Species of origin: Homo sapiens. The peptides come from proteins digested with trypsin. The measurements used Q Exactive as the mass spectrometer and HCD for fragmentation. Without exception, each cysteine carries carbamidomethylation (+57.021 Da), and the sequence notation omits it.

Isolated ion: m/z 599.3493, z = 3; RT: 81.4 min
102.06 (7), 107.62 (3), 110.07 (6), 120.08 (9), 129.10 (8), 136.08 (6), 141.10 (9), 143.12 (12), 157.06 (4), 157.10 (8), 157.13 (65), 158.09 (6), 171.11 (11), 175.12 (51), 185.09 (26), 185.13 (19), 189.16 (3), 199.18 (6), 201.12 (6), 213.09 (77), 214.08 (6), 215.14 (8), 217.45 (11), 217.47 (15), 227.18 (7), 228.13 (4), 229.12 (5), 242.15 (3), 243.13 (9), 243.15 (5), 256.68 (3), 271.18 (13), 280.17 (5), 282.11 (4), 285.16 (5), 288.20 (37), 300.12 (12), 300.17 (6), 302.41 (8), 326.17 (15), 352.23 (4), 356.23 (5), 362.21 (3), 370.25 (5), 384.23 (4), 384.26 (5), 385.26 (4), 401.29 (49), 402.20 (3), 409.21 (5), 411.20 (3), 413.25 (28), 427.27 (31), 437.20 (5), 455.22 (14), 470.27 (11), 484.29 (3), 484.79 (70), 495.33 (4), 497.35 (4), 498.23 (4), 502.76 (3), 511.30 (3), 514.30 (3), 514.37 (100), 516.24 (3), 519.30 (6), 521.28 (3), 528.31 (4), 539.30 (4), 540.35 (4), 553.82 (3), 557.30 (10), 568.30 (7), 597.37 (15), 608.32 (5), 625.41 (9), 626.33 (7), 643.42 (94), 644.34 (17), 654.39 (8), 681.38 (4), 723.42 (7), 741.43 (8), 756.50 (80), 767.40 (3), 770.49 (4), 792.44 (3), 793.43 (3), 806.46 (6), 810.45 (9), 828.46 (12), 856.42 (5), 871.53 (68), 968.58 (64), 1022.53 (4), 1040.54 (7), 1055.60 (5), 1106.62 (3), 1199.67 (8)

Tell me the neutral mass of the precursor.
That works out to 1795.026 Da: (m/z − 1.00728) × 3.

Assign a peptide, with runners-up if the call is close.
  ALK(+114.04)GLGSSPDLELLLR, probability 99%

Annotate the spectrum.
175.12 [y1], 288.20 [y2], 401.29 [y3], 514.37 [y4], 643.42 [y5], 756.50 [y6], 871.53 [y7], 968.58 [y8], 484.79 [y8(2+)], 1055.60 [y9], 528.31 [y9(2+)], 1199.67 [y11], 806.46 [y14(2+)], 185.13 [b2], 427.27 [b3], 484.29 [b4], 597.37 [b5], 654.39 [b6], 741.43 [b7], 828.46 [b8], 1040.54 [b10], 158.09 [y1-NH3], 271.18 [y2-NH3], 384.26 [y3-NH3], 497.35 [y4-NH3], 625.41 [y5-H2O], 519.30 [y9-H2O(2+)], 723.42 [b7-H2O], 362.21 [b7-H2O(2+)], 810.45 [b8-H2O], 1022.53 [b10-H2O], 157.13 [a2], 143.12 [int. GL-CO], 157.10 [int. SP-CO], 171.11 [int. GL], 185.09 [int. SP], 199.18 [int. LL-CO], 201.12 [int. DL-CO], 213.09 [int. PD], 215.14 [int. LE-CO], 227.18 [int. LL], 228.13 [int. GLG], 229.12 [int. DL], 243.13 [int. LE], 282.11 [int. SPD-H2O], 300.12 [int. SPD], 300.17 [int. K(+114.04)G], 326.17 [int. PDL], 356.23 [int. LK(+114.04)], 413.25 [int. LK(+114.04)G], 455.22 [int. PDLE], 470.27 [int. K(+114.04)GLG], 568.30 [int. PDLEL], 681.38 [int. PDLELL], 102.06 [immonium E]

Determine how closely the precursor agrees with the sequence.
Calc. m/z 599.3474, error +3.2 ppm.

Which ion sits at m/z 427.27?
It is b3 at m/z 427.27: the first 3 residues (ALK), charge 1+.

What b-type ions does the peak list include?
b2, b3, b4, b5, b6, b7, b8 and b10.